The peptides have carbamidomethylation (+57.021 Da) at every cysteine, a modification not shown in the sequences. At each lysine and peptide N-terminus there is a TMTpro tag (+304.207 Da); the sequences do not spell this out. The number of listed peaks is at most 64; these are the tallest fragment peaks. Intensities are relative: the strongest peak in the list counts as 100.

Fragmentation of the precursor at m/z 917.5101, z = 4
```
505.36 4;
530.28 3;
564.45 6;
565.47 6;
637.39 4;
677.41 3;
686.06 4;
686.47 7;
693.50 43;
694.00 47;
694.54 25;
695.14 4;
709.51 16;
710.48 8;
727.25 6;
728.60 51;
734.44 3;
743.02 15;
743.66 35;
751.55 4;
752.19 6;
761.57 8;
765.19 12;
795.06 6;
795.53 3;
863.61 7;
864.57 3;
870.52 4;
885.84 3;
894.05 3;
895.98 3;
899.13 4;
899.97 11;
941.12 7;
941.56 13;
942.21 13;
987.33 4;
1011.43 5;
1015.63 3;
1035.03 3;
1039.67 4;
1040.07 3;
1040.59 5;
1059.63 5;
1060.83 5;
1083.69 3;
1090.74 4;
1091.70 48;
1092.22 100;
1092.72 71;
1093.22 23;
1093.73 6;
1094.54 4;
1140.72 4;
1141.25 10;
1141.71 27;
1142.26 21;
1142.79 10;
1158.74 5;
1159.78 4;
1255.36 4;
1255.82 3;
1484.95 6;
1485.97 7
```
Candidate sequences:
1) EAGFPPGVVNIVPGFGPTVGAAISSHPQINK picked at isotope +1: about even, 55%
2) EAGFPPGVVN[+0.9840]IVPGFGPTVGAAISSHPQINK: less likely, 20%
The extra dalton could be deamidation or an isotope peak.
Neutral mass: 3666.011 Da (M+1 peak)
Marked peaks for the first candidate: b2 (505.36), y2 (565.47), b11++ (693.50), b4 (709.51), b4 isotope (710.48), b12++ (743.02), y20+++ (761.57), y16++ (941.12), y6 (1040.59), b8 (1059.63), y19++ (1091.70), b9-H2O (1140.72), y20++ (1141.25), b9 (1158.74), b9 isotope (1159.78), b12 (1484.95)

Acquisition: Organism(s): Homo sapiens. Sample conditions: material: cultured cells; extract: OOPS interface (RNA-bound proteins); mixed conditions: mesothelioma patient-derived cell lines 7T, 8T, 13T and healthy primary control cells. The peptides result from digestion with trypsin. Acquisition: CID on Orbitrap Fusion Lumos. MS2 resolution: low (0.5 m/z tolerance).